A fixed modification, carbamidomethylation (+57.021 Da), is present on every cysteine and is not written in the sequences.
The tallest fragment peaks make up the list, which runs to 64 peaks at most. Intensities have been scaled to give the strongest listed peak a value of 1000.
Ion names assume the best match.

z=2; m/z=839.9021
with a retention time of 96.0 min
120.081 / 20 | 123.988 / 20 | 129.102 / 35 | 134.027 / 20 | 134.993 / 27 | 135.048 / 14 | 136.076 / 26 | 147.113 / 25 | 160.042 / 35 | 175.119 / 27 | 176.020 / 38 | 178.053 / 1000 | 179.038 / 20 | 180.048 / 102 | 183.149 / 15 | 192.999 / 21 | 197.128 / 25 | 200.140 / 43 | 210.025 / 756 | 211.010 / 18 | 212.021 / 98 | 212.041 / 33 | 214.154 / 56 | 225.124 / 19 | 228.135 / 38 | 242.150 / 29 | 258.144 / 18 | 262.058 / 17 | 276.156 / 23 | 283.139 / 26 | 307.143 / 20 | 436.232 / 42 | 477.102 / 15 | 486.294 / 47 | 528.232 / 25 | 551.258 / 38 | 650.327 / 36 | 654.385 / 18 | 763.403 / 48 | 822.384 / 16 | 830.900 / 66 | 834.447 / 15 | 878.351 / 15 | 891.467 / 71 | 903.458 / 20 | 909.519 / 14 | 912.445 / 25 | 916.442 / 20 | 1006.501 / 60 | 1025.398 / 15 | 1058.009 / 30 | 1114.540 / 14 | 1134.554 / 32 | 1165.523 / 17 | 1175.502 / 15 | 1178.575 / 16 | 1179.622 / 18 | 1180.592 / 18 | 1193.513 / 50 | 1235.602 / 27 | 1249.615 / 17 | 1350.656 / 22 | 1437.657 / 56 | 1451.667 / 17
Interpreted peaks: 175.119 [y1 +R], 436.232 [y3 +NF], 551.258 [y4 +D], 650.327 [y5 +V], 763.403 [y6 +L], 834.447 [y7 +A], 891.467 [y8 +G], 1006.501 [y9 +D], 1134.554 [y10 +Q], 1235.602 [y11 +T], 1437.657 [y13 +SD], 242.150 [b2 +QL], 225.124 [b2-NH3], 528.232 [b5-NH3], 214.154 [a2], 830.900 [parent-H2O++], 120.081 [Imm-F]
Likeliest peptide: QLSDTQDGALVDNFR, 99%
Calculated monoisotopic mass: 1677.7958 Da; Mass error: -3.7 ppm; Intensity explained: 18%; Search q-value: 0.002; Observed mass: 1677.790 Da; Stretches of unproven order: Q1-L2, S3-D4, N13-F14

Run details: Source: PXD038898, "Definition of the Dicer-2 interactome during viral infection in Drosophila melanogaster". The sample was prepared from Drosophila melanogaster. Recorded for this sample: material: whole adult flies; extract: anti-GFP immunoprecipitate. The digest was prepared with trypsin. Measured on Q Exactive.